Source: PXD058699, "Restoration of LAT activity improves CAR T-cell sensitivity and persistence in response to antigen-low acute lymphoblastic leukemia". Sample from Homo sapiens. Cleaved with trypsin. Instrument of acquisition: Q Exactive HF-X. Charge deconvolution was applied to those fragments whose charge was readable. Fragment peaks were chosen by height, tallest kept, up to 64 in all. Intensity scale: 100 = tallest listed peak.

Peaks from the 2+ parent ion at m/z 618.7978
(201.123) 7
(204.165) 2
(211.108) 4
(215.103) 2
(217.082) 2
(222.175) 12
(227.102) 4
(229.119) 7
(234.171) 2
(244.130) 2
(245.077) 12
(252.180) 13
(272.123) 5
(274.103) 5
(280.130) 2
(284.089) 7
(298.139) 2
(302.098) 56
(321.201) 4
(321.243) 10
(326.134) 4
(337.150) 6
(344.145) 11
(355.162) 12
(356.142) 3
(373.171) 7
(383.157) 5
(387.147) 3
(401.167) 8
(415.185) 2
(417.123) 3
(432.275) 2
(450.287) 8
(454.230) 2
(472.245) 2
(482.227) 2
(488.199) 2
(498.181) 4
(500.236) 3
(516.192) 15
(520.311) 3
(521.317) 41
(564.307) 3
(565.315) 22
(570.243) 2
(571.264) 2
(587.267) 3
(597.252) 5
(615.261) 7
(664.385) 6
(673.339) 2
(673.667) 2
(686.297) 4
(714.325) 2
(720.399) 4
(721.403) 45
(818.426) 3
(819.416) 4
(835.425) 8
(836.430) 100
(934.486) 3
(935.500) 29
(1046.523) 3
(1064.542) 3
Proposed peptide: GDEVDGVDEVAK(+4)
Posterior probability: 99%
Molecular formula: C50H77[2H]4N13O23
Precursor mass error: -0.7 ppm
Explained intensity: 72%
Bonds covered: 9 of 11
Marked peaks: 201.123 -> internal EV-CO | 204.165 -> y2-H2O | 211.108 -> internal EV-H2O | 215.103 -> internal VD | 217.082 -> internal DE-CO | 222.175 -> y2 | 229.119 -> internal EV | 245.077 -> internal DE | 272.123 -> internal VDG | 274.103 -> a3 | 284.089 -> b3-H2O | 302.098 -> b3 | 321.243 -> y3 | 326.134 -> internal DEV-H2O | 344.145 -> internal DEV | 373.171 -> a4 | 383.157 -> b4-H2O | 401.167 -> b4 | 415.185 -> internal DEVA | 432.275 -> y4-H2O | 450.287 -> y4 | 488.199 -> a5 | 498.181 -> b5-H2O | 516.192 -> b5 | 565.315 -> y5 | 664.385 -> y6 | 721.403 -> y7 | 818.426 -> y8-H2O | 836.430 -> y8 | 935.500 -> y9 | 1046.523 -> y10-H2O | 1064.542 -> y10